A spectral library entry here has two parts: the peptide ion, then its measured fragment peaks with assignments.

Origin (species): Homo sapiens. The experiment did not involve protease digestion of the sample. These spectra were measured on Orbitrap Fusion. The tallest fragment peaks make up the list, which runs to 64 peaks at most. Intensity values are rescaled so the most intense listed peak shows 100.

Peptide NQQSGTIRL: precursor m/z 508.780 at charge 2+
m/z 84.044: 1 [immonium Q-NH3]
m/z 84.080: 3
m/z 86.096: 4 [immonium L/I]
m/z 87.055: 2 [a1]
m/z 88.039: 1
m/z 110.071: 3
m/z 129.102: 4
m/z 132.076: 4
m/z 136.075: 2
m/z 167.118: 1
m/z 173.485: 1
m/z 183.076: 2
m/z 200.103: 5
m/z 226.082: 2 [b2-NH3]
m/z 243.109: 3 [b2]
m/z 288.203: 2 [y2]
m/z 313.187: 2
m/z 371.168: 1 [b3]
m/z 401.287: 1 [y3]
m/z 499.750: 5
m/z 502.334: 1 [y4]
m/z 533.304: 2
m/z 559.357: 4 [y5]
m/z 641.362: 1
m/z 644.329: 2
m/z 646.389: 11 [y6]
m/z 661.362: 1
m/z 705.360: 8
m/z 743.395: 1
m/z 757.423: 2 [y7-NH3]
m/z 774.447: 16 [y7]
m/z 818.443: 3
m/z 842.471: 3
m/z 885.456: 2 [b8]
m/z 885.484: 1 [y8-NH3]
m/z 911.459: 1
m/z 912.488: 6
m/z 981.499: 3
m/z 999.513: 6
m/z 1016.556: 100 [parent]
Confidence: almost certain

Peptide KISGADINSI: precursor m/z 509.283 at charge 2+
m/z 84.081: 3 [immonium K-NH3]
m/z 86.096: 10 [immonium L/I]
m/z 87.055: 1 [immonium N]
m/z 129.102: 5
m/z 132.102: 4 [y1]
m/z 173.129: 11
m/z 201.124: 3 [y2-H2O]
m/z 219.134: 3 [y2]
m/z 316.187: 1
m/z 327.215: 3
m/z 331.126: 1
m/z 457.278: 1 [b5]
m/z 478.314: 1
m/z 495.341: 8
m/z 523.336: 13
m/z 572.305: 4 [b6]
m/z 618.275: 2
m/z 634.282: 3
m/z 658.353: 2
m/z 659.356: 3
m/z 685.387: 4 [b7]
m/z 703.309: 1
m/z 728.359: 2
m/z 746.370: 7
m/z 771.437: 1 [a8]
m/z 778.333: 4
m/z 789.437: 2
m/z 799.431: 7 [b8]
m/z 810.324: 1
m/z 817.408: 15
m/z 868.452: 2 [b9-H2O]
m/z 875.386: 3
m/z 884.449: 3
m/z 886.462: 10 [b9]
m/z 902.447: 1
m/z 907.377: 10
m/z 928.480: 4
m/z 946.480: 2
m/z 973.486: 4
m/z 999.547: 11
m/z 1004.430: 12
m/z 1017.523: 100
Confidence: almost certain

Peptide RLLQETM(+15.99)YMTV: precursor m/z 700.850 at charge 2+
m/z 104.053: 4 [immonium M]
m/z 110.071: 2
m/z 118.086: 1 [y1]
m/z 129.102: 1
m/z 136.076: 14 [immonium Y]
m/z 173.128: 2
m/z 173.480: 6
m/z 187.144: 2
m/z 201.123: 2 [y2-H2O]
m/z 205.101: 2 [internal MT-CO]
m/z 219.134: 20 [y2]
m/z 225.171: 2
m/z 233.096: 5 [internal MT]
m/z 253.166: 1 [b2-NH3]
m/z 270.193: 2 [b2]
m/z 332.164: 2 [y3-H2O]
m/z 347.061: 1
m/z 350.175: 2 [y3]
m/z 362.212: 2 [b6-H2O++]
m/z 383.278: 5 [b3]
m/z 401.172: 1
m/z 432.358: 1
m/z 455.563: 2
m/z 496.865: 1
m/z 511.337: 7 [b4]
m/z 513.240: 1 [y4]
m/z 551.847: 3
m/z 560.305: 3
m/z 563.323: 4
m/z 565.619: 2
m/z 577.792: 1
m/z 612.386: 4 [a5]
m/z 619.800: 1
m/z 640.379: 9 [b5]
m/z 680.364: 2
m/z 683.342: 4
m/z 688.647: 2
m/z 689.506: 3
m/z 697.404: 3
m/z 713.432: 2 [a6]
m/z 723.419: 5 [b6-H2O]
m/z 724.413: 3
m/z 728.446: 1
m/z 741.427: 10 [b6]
m/z 762.961: 2
m/z 780.443: 2
m/z 796.470: 7
m/z 824.463: 6 [b7-CH4SO]
m/z 870.452: 5 [b7-H2O]
m/z 888.462: 28 [b7]
m/z 942.506: 3
m/z 959.533: 10
m/z 987.531: 4 [b8-CH4SO]
m/z 1023.531: 8 [a8]
m/z 1051.526: 31 [b8]
m/z 1090.573: 8
m/z 1118.572: 5 [b9-CH4SO]
m/z 1154.581: 4
m/z 1182.567: 51 [b9]
m/z 1265.602: 15 [b10-H2O]
m/z 1283.615: 59 [b10]
m/z 1382.683: 19
m/z 1383.687: 28
m/z 1400.695: 100 [parent]
Confidence: almost certain